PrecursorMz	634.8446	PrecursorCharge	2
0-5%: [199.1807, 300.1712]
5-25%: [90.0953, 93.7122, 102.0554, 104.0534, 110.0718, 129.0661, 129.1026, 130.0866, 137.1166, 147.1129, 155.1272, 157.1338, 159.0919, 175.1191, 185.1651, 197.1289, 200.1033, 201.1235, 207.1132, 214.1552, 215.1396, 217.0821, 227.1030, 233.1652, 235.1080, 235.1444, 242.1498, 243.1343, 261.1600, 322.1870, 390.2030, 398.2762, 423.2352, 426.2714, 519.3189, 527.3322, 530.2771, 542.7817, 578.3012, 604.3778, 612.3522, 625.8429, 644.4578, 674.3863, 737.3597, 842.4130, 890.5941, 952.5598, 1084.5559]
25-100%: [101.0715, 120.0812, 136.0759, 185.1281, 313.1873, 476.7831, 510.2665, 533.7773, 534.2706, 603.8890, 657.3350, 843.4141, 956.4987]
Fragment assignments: 322.1870: y2 +HR[Label:13C(6)15N(4)], 423.2352: y3 +T, 510.2665: y4 +S, 657.3350: y5 +F, 843.4141: y6 +W, 956.4987: y7 +L, 578.3012: y9++ +AQ, 185.1281: b2 +LA, 313.1873: b3 +Q, 426.2714: b4 +L, 612.3522: b5 +W, 1084.5559: b9, 542.7817: b9++, 533.7773: b9-H2O++, 534.2706: b9-NH3++, 157.1338: a2, 398.2762: a4, 625.8429: precursor-H2O++, 200.1033: int. AQ, 207.1132: int. FS-CO, 214.1552: int. QL-CO, 235.1080: int. FS, 242.1498: int. QL, 300.1712: int. LW, 101.0715: Q immonium, 110.0718: H immonium, 120.0812: F immonium, 159.0919: W immonium
Suggested sequence: LAQLWFSTHR[Label:13C(6)15N(4)]
Probability correct: 99%
PTMs: a heavy SILAC label on R10 | Formula: C53[13C]6H87N13[15N]4O14 | Calculated monoisotopic mass: 1267.6701 Da | Intensity explained: 63% | Bond coverage: 9 of 9 | Precursor neutral mass: 1267.675 Da

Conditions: The sample analysed here came from Drosophila melanogaster. Sample conditions: strain: S2R+; material: cells; silac mix: Hakai knockdown (heavy) vs lacZ control knockdown (light), forward. The proteins underwent trypsin digestion. Fragmentation was carried out by HCD, with Q Exactive Plus as the instrument.